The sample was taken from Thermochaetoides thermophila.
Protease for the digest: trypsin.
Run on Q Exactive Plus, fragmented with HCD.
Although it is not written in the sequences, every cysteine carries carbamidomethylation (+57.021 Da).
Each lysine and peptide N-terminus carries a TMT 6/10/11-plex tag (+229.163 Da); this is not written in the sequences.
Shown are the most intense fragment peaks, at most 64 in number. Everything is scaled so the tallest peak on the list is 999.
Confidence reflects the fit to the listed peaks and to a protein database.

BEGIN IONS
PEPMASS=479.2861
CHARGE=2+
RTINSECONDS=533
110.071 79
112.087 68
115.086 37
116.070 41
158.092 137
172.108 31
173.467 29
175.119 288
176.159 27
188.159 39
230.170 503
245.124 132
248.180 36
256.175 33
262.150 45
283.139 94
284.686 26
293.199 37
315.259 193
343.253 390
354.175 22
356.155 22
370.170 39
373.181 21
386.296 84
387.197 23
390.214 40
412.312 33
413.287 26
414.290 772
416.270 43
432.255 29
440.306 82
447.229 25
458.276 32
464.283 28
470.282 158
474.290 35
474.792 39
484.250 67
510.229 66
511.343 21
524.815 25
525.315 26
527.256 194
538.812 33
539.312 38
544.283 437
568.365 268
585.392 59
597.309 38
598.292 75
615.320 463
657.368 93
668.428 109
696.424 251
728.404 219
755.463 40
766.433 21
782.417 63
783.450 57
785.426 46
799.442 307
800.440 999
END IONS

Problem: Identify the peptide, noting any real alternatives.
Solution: LAPGQSR
Assignment confidence: 99%

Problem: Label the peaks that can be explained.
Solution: {"112.087": "imm. R-NH3", "158.092": "y1-NH3", "175.119": "y1", "230.170": "cleaved tag", "245.124": "y2-NH3", "262.150": "y2", "283.139": "int(PGQ)", "315.259": "a1", "343.253": "b1", "354.175": "int(APGQ)", "370.170": "int(PGQS)", "373.181": "y3-NH3", "386.296": "a2", "414.290": "b2", "447.229": "y4", "470.282": "precursor-H2O^2", "511.343": "b3", "527.256": "y5-NH3", "544.283": "y5", "568.365": "b4", "597.309": "y6-H2O", "598.292": "y6-NH3", "615.320": "y6", "668.428": "a5", "696.424": "b5", "755.463": "a6", "766.433": "b6-NH3", "783.450": "b6"}

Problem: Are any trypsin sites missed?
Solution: Missed sites: 0.

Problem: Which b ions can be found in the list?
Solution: b1, b2, b3, b4, b5 and b6.

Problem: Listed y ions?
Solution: y1, y2, y4, y5 and y6.